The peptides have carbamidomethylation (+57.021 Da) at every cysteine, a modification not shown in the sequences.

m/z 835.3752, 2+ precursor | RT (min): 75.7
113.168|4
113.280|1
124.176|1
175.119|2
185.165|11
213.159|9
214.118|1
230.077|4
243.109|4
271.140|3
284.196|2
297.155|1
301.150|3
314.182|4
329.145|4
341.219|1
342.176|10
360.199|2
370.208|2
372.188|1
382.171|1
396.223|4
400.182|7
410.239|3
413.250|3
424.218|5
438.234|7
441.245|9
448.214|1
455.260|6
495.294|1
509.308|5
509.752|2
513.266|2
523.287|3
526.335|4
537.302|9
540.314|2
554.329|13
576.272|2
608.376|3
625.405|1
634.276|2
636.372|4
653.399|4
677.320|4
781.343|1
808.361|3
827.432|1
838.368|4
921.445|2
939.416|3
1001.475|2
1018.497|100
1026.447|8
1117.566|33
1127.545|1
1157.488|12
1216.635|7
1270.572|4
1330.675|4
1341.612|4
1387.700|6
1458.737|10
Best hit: DGGVAIMSTGFGEGESR [99%]
Modified residues: none; Theoretical neutral mass: 1668.7413 Da; Mass error: -3.3 ppm; Matched intensity: 17%; Backbone bonds with an ion: 11 of 16; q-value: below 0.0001; Species: Bacteroides intestinalis; Measured neutral mass: 1668.736 Da
Fragment matches:
113.168|4 = unassigned
113.280|1 = unassigned
124.176|1 = unassigned
175.119|2 = y1
185.165|11 = unassigned
213.159|9 = unassigned
214.118|1 = unassigned
230.077|4 = b3
243.109|4 = unassigned
271.140|3 = unassigned
284.196|2 = unassigned
297.155|1 = unassigned
301.150|3 = a4
314.182|4 = unassigned
329.145|4 = b4
341.219|1 = unassigned
342.176|10 = unassigned
360.199|2 = unassigned
370.208|2 = unassigned
372.188|1 = a5
382.171|1 = b5-H2O
396.223|4 = unassigned
400.182|7 = b5
410.239|3 = unassigned
413.250|3 = unassigned
424.218|5 = unassigned
438.234|7 = unassigned
441.245|9 = unassigned
448.214|1 = y4
455.260|6 = unassigned
495.294|1 = unassigned
509.308|5 = unassigned
509.752|2 = unassigned
513.266|2 = b6
523.287|3 = unassigned
526.335|4 = unassigned
537.302|9 = unassigned
540.314|2 = unassigned
554.329|13 = unassigned
576.272|2 = unassigned
608.376|3 = unassigned
625.405|1 = unassigned
634.276|2 = y6
636.372|4 = unassigned
653.399|4 = unassigned
677.320|4 = unassigned
781.343|1 = y7
808.361|3 = unassigned
827.432|1 = unassigned
838.368|4 = y8
921.445|2 = unassigned
939.416|3 = y9
1001.475|2 = unassigned
1018.497|100 = unassigned
1026.447|8 = y10
1117.566|33 = unassigned
1127.545|1 = unassigned
1157.488|12 = y11
1216.635|7 = unassigned
1270.572|4 = y12
1330.675|4 = unassigned
1341.612|4 = y13
1387.700|6 = unassigned
1458.737|10 = unassigned
Looks chimeric with: IVAGNVVPLMTSEGQR (2+), giving 213.16 [b2] | 284.20 [b3] | 341.22 [b4] | 360.20 [y3] | 455.26 [b5] | 554.33 [b6] | 576.27 [y5] | 653.40 [b7] | 677.32 [y6] | 808.36 [y7] | 921.45 [y8] | 1018.50 [y9] | 1117.57 [y10] | 1216.64 [y11] | 1330.68 [y12] | 1387.70 [y13] | 1458.74 [y14]

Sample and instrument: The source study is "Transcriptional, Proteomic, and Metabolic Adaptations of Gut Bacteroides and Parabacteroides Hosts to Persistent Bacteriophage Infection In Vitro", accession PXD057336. Digest: trypsin. These are HCD spectra acquired on Orbitrap Exploris 480.